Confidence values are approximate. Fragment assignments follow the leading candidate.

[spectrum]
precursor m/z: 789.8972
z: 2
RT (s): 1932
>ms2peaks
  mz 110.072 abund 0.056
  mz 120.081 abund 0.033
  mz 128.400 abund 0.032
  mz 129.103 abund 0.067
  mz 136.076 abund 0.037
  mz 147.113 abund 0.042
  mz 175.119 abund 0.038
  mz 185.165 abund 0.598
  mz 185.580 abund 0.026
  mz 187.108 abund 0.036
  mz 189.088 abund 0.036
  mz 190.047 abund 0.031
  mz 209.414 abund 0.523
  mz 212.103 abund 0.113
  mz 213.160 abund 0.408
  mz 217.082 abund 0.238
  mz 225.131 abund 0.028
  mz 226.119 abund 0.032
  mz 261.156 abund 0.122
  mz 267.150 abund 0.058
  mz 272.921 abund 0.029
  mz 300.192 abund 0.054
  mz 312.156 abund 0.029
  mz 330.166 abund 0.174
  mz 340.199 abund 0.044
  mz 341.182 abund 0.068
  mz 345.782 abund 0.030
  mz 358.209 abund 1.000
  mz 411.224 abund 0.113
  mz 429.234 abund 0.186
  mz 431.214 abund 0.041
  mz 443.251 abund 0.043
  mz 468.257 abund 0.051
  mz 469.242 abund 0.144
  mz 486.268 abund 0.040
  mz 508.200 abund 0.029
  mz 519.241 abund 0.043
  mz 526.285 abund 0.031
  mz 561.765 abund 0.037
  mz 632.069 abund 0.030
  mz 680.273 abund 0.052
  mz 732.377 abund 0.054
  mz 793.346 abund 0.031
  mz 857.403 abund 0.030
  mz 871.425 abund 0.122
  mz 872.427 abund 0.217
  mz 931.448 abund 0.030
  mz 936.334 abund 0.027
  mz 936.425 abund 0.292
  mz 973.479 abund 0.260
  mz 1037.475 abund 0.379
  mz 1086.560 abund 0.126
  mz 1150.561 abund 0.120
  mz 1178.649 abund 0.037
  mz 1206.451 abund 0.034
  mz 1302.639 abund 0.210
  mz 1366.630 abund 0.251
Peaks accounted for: 147.113 -> y1 +K, 261.156 -> y2 +N, 358.209 -> y3 +P, 486.268 -> y4 +Q, 732.377 -> y6 +M[+15.9949]V, 936.425 -> y8 +GM[+15.9949], 1037.475 -> y9 +T, 519.241 -> y9^2, 1150.561 -> y10 +L, 1366.630 -> y12 +SE, 213.160 -> b2 +LV, 300.192 -> b3 +S, 429.234 -> b4 +E, 129.103 -> y1-H2O, 340.199 -> y3-H2O, 341.182 -> y3-NH3, 468.257 -> y4-H2O, 469.242 -> y4-NH3, 872.427 -> y8-CH4SO, 973.479 -> y9-CH4SO, 1086.560 -> y10-CH4SO, 1302.639 -> y12-CH4SO, 411.224 -> b4-H2O, 185.165 -> a2, 187.108 -> int(VS), 189.088 -> int(SE-CO), 212.103 -> int(PN), 217.082 -> int(SE), 226.119 -> int(QP), 312.156 -> int(SEL-H2O), 330.166 -> int(SEL), 431.214 -> int(SELT)
Rank 1: LVSELTGM[+15.9949]M[+15.9949]VQPNK [99%]
Modifications: oxidation on M8 and oxidation on M9; Elemental formula: C66H115N17O23S2; Error: +0.3 ppm; Explained intensity: 79%; Cleavages seen: 10 of 13; Measured neutral mass: 1577.780 Da

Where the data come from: The analysed material came from Synechocystis sp. PCC 6803 substr. GT-I. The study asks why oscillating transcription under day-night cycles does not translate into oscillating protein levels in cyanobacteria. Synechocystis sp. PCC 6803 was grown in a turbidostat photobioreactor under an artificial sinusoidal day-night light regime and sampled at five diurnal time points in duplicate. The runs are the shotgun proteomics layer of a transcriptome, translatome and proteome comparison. Experimental condition: strain: PCC 6803 substrain GT-I; material: cells; medium: BG-11; setting: turbidostat photobioreactor, artificial day-night light regime, 7% CO2. Proteins were subjected to digestion with trypsin. For these measurements the instrument was Q Exactive HF and fragmentation was done by HCD.